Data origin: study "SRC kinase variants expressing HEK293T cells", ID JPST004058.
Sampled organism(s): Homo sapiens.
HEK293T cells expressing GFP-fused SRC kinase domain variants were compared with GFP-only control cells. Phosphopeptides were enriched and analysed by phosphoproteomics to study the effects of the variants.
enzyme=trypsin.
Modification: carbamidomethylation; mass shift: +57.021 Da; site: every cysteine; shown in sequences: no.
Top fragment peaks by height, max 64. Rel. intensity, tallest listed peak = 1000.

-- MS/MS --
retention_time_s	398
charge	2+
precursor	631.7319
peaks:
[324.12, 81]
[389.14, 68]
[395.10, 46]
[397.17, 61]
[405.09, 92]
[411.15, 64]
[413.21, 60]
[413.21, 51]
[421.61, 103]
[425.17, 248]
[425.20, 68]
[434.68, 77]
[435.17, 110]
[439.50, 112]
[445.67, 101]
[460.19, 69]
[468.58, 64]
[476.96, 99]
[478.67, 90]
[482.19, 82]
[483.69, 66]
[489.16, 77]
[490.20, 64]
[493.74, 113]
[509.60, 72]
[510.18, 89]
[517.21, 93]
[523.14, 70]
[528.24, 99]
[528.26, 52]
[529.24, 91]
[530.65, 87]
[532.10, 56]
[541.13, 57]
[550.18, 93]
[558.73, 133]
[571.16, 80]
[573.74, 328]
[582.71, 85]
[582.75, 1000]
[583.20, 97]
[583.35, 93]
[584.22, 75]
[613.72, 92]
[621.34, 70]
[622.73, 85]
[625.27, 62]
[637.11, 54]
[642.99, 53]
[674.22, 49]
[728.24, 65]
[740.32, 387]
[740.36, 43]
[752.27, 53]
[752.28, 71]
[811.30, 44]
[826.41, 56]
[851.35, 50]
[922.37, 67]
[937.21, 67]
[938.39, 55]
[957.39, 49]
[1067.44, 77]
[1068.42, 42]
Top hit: PES[Phospho]EPDDHEK - secure
PTMs: phosphorylation on S3
Monoisotopic mass: 1261.4500 Da
Precursor mass error: -0.6 ppm
Backbone bonds with an ion: 4 of 9
Cleavage: one end was not made by the enzyme
Fragment ions: y3 413.21, y4 528.24, y6 740.32, y9++ 583.20, b4 523.14, y5-H2O 625.27, y7-H2O 851.35, y8-H3PO4 938.39, y9-H3PO4 1067.44, b4-H3PO4 425.17, b7-H3PO4 752.28, p-H3PO4++ 582.75, p-H2O++ 622.73